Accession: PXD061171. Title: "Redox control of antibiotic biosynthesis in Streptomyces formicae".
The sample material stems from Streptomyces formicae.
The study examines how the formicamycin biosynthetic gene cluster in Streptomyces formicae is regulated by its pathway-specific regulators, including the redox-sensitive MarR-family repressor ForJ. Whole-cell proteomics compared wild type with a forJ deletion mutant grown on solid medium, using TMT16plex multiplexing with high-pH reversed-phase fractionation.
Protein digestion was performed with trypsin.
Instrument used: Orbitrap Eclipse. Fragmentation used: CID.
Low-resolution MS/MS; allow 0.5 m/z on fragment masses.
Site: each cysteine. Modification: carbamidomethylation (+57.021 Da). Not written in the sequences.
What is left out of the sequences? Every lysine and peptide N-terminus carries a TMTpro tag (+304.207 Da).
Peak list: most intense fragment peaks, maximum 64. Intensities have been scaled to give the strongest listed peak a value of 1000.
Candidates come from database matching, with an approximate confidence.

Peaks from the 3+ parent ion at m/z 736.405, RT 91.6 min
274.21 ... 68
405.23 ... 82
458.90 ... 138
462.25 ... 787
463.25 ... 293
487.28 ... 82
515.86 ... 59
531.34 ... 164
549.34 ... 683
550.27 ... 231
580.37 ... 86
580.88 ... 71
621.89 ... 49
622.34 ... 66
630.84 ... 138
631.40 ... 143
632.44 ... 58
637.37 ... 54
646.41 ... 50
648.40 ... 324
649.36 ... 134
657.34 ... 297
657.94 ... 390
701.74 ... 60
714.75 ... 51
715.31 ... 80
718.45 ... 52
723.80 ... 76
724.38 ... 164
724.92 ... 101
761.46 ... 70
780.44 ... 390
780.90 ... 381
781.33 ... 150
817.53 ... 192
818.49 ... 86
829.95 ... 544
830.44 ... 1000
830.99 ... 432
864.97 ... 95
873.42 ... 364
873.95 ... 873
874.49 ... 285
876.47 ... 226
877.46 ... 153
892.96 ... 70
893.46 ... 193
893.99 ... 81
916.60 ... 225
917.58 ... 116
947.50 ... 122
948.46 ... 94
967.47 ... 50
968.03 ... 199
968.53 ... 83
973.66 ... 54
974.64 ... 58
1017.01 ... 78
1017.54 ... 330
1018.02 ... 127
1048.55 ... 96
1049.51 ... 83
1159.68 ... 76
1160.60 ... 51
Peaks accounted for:
y2 +VR: 274.21
y3 +M: 405.23
y4 +G: 462.25
y5 +S: 549.34
y6 +V: 648.40
y7 +L: 761.46
y8 +D: 876.47
y9 +A: 947.50
y10 +T: 1048.55
y13 2+ +GGE: 646.41
b5: 817.53
b6 +V: 916.60
b7 +G: 973.66
b7 2+: 487.28
b9 +GE: 1159.68
b10 2+ +T: 630.84
b12 2+ +AD: 724.38
b13 2+ +L: 780.44
b14 2+ +V: 830.44
b15 2+ +S: 873.95
b17 2+ +GM: 967.47
b18 2+ +V: 1017.54
y13-H2O 2+: 637.37
b10-H2O 2+: 621.89
b11-H2O 2+: 657.34
b16-H2O 2+: 892.96
b2 or y5-H2O: 531.34
b9 2+ or y11-H2O 2+: 580.37
y4 M+1: 463.25
y5 M+1: 550.27
y6 M+1: 649.36
b5 M+1: 818.49
y8 M+1: 877.46
b6 M+1: 917.58
y9 M+1: 948.46
Best match: LLTGQVGGETADLVSGMVR
Estimated probability: 99%
Other contenders: none close
Explained intensity: 63% | Bond coverage: 13 of 18 | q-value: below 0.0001 | Organism: Streptomyces formicae | Stretches of unproven order: L1-Q5, G8-E9